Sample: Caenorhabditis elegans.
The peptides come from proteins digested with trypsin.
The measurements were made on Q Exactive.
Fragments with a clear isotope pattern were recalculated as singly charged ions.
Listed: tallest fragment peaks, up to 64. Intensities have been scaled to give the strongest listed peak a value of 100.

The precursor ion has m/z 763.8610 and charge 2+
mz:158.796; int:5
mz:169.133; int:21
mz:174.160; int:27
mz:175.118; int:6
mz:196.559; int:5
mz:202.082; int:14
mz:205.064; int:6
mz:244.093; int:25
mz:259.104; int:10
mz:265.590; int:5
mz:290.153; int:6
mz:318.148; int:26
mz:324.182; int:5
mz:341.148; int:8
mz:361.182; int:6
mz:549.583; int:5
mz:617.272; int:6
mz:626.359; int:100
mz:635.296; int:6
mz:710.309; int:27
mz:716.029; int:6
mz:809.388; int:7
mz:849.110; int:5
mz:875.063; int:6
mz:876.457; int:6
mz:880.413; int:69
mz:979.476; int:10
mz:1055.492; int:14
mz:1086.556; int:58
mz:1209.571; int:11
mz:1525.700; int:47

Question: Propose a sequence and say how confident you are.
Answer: M(+15.99)GIETVAVFSDADR (prob. 99%)

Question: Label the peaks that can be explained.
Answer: 175.118 [y1+] | 361.182 [y3+] | 710.309 [y6+] | 880.413 [y8+] | 979.476 [y9+] | 1209.571 [y11+] | 205.064 [b2+] | 318.148 [b3+] | 290.153 [a3+]

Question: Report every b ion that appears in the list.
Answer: b2 and b3.